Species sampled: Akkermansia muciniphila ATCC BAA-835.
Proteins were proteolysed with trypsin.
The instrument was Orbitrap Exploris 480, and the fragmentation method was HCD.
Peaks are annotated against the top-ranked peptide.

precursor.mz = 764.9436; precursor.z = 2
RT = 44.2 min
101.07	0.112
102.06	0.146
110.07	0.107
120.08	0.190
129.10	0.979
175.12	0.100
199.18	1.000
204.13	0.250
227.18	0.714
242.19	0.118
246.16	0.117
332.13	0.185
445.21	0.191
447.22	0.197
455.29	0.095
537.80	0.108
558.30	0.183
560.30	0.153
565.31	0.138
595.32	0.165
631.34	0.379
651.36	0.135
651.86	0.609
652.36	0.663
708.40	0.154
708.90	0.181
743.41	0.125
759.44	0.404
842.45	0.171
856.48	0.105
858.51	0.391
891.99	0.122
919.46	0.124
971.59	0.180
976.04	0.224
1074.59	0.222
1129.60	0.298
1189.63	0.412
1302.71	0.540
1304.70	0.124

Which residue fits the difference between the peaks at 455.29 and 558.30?
A residue mass of 103.01, that of cysteine (C), matches the observed gap of 103.01.

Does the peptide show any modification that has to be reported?
None to report.

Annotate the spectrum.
{"102.06": "imm(E)", "129.10": "y1-18", "199.18": "a2", "204.13": "y2", "227.18": "b2", "332.13": "internal-LDC", "445.21": "internal-ILDC", "447.22": "y4", "455.29": "b4", "537.80": "y10^2", "558.30": "b5", "560.30": "y5", "595.32": "y11^2", "631.34": "y6", "651.86": "y12^2", "652.36": "y12^2 isotope", "708.40": "y13^2", "708.90": "y13^2 isotope", "759.44": "y7", "858.51": "y8", "971.59": "y9", "1074.59": "y10", "1189.63": "y11", "1302.71": "y12"}

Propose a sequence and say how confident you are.
LILDCIVKAINEGK
P(correct): 99%

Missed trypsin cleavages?
Cleavage was missed after K8, for a total of 1.